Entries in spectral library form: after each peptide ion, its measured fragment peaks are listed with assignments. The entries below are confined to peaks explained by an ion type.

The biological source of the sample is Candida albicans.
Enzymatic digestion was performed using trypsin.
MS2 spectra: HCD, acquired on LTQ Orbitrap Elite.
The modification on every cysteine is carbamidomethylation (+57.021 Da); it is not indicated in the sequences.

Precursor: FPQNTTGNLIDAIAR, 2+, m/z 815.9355
(101.072 94) = imm(Q)
(120.082 100) = imm(F)
(158.093 10) = y1-NH3
(175.120 90) = y1
(217.135 73) = a2
(245.130 48) = b2
(246.157 37) = y2
(340.164 37) = int. PQN
(355.179 14) = b3-H2O
(359.240 11) = y3
(373.189 40) = b3
(386.207 15) = int. TGNL
(430.281 93) = y4
(441.212 14) = int. PQNT
(487.233 16) = b4
(545.308 45) = y5
(658.393 46) = y6
(684.868 17) = y13-H2O^2
(733.398 12) = y14-H2O^2
(733.889 40) = y14-NH3^2
(742.401 64) = y14^2
(771.478 26) = y7
(806.930 11) = precursor-H2O^2
(807.425 27) = precursor-NH3^2
(942.545 75) = y9
(1043.591 87) = y10
(1144.643 57) = y11
(1241.665 18) = y12-NH3
(1258.682 93) = y12
(1369.718 25) = y13-NH3
(1386.742 47) = y13
Reliability: 0.99

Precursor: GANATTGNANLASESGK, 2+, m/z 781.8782
(101.072 25) = a2
(129.067 34) = b2
(129.103 36) = y1-H2O
(130.087 18) = y1-NH3
(141.067 10) = int. TG-H2O
(147.114 24) = y1
(155.082 6) = int. AT-H2O
(158.093 25) = int. AN-CO
(159.077 7) = int. TG
(173.093 6) = int. AT
(186.088 44) = int. AN
(186.125 6) = y2-H2O
(204.136 23) = y2
(228.135 9) = int. NL
(243.110 100) = b3
(257.127 6) = int. ANA
(273.121 6) = int. TGN
(286.152 34) = a4
(291.168 58) = y3
(314.148 39) = b4
(344.159 10) = int. TGNA
(397.188 13) = b5-H2O
(398.166 15) = b5-NH3
(402.200 10) = y4-H2O
(415.196 16) = b5
(420.213 26) = y4
(498.236 12) = b6-H2O
(507.245 69) = y5
(516.243 6) = b6
(578.282 72) = y6
(691.366 28) = y7
(740.330 5) = b9-H2O
(805.412 39) = y8
(876.446 33) = y9
(990.486 22) = y10
(1030.489 9) = y11-NH3
(1047.514 80) = y11
(1131.525 8) = y12-NH3
(1148.562 74) = y12
(1231.596 5) = y13-H2O
(1232.573 7) = y13-NH3
(1249.609 46) = y13
Reliability: 0.99

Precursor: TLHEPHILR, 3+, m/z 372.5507
(102.056 2) = imm(E)
(110.072 100) = imm(H)
(112.088 2) = imm(R-NH3)
(158.093 3) = y1-NH3
(175.120 28) = y1
(187.145 88) = a2
(199.182 15) = int. IL-CO
(207.126 6) = int. PH-CO
(215.141 3) = b2
(223.157 7) = int. LH-CO
(227.176 3) = int. IL
(235.120 20) = int. PH
(239.115 34) = int. HE-CO
(249.100 18) = int. HE-H2O
(251.152 13) = int. LH
(267.110 43) = int. HE
(269.678 19) = y4^2
(271.178 4) = y2-NH3
(288.205 22) = y2
(301.173 15) = y7^3
(318.204 11) = y5^2
(334.189 3) = b3-H2O
(338.867 2) = y8^3
(346.152 7) = int. HEP-H2O
(348.204 5) = int. PHI
(352.199 7) = b3
(364.164 2) = int. HEP
(380.195 5) = int. LHE
(384.264 2) = y3-NH3
(401.290 30) = y3
(451.256 11) = y7^2
(461.289 2) = int. PHIL
(463.233 1) = b4-H2O
(481.241 3) = b4
(521.327 2) = y4-NH3
(538.349 14) = y4
(618.376 5) = y5-NH3
(635.403 75) = y5
(746.433 2) = y6-H2O
(764.446 12) = y6
Reliability: 0.99